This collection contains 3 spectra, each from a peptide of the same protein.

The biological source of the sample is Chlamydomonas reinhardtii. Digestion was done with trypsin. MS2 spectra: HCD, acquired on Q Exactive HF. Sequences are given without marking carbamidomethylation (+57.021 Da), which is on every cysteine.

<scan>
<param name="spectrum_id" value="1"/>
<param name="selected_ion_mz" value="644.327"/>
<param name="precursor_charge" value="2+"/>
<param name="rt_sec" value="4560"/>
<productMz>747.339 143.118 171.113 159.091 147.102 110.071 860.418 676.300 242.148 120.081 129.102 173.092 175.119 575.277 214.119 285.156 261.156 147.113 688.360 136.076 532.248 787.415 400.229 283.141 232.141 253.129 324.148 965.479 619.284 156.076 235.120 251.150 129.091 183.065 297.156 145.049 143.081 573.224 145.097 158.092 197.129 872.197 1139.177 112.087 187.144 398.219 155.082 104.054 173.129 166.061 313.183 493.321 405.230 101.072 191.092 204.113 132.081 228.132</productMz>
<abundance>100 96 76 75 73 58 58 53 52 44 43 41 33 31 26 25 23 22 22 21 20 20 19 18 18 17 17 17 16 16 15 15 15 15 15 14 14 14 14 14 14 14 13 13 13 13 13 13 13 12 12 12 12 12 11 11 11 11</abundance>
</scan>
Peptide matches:
- GLAWLAGSGNEGR | confident, 99%
Matched peaks:
ion	m/z
R-NH3 immonium	112.087
a_2	143.118
y_1-NH3	158.092
W immonium	159.091
b_2	171.113
y_1	175.119
y_2	232.141
b_3	242.148
y_5	532.248
y_6	619.284
y_7	676.300
y_8	747.339
y_9	860.418

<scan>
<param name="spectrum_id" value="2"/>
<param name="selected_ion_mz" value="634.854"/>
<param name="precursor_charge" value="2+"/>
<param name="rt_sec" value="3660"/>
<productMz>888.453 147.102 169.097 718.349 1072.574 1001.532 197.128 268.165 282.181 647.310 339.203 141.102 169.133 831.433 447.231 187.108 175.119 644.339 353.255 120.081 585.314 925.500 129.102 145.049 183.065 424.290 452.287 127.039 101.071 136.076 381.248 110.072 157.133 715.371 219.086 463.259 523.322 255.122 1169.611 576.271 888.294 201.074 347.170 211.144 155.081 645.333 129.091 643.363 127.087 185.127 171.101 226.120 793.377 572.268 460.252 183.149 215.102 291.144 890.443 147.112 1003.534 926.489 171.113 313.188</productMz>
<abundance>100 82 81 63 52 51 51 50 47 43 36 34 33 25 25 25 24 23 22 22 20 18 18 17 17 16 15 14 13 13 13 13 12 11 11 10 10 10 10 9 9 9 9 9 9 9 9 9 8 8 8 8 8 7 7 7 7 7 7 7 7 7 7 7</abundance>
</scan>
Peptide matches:
- VPALGLAAEGSQR | confident, 99%
Matched peaks:
ion	m/z
Q immonium	101.071
int PA-CO	141.102
int AL-CO	157.133
int PA	169.097
a_2	169.133
int LG	171.113
y_1	175.119
int AL	185.127
b_2	197.128
b_3	268.165
int PAL	282.181
int GLAA	313.188
int PALG	339.203
a_4	353.255
b_4	381.248
y_4	447.231
int PALGL	452.287
int PALGLA	523.322
y_5	576.271
y_12++	585.314
y_6	647.310
y_7	718.349
y_8	831.433
y_9	888.453
y_10	1001.532
y_11	1072.574
y_12	1169.611

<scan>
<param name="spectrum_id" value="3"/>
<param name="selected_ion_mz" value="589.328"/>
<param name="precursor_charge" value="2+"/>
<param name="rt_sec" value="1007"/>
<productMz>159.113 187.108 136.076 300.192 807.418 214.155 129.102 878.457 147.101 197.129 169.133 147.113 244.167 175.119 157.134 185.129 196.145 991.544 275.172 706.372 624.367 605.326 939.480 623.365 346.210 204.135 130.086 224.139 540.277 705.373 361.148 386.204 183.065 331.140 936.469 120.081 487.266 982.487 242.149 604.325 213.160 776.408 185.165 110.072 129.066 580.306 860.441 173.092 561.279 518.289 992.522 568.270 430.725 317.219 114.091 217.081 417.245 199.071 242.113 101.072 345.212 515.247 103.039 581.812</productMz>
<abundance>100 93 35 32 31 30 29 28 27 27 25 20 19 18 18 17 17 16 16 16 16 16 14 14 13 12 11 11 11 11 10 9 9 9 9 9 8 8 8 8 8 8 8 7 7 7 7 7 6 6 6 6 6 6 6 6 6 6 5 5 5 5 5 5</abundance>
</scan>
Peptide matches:
- SVLATTSTAAAGK | confident, 99%
Matched peaks:
ion	m/z
int AG-CO	101.072
int AG	129.066
y_1-H2O	129.102
y_1-NH3	130.086
y_1	147.113
int LA-CO	157.134
a_2	159.113
int AT	173.092
int LA	185.129
int VL-CO	185.165
b_2	187.108
y_2	204.135
int VL	213.160
y_3	275.172
b_3	300.192
y_4	346.210
y_5	417.245
y_10-H2O++	430.725
y_11-H2O++	487.266
y_6	518.289
y_7	605.326
y_8	706.372
y_9	807.418
y_10-H2O	860.441
y_10	878.457
y_11	991.544

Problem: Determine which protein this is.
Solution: Uncharacterized protein (CHLRE_11g475600v5, A0A2K3D8B9).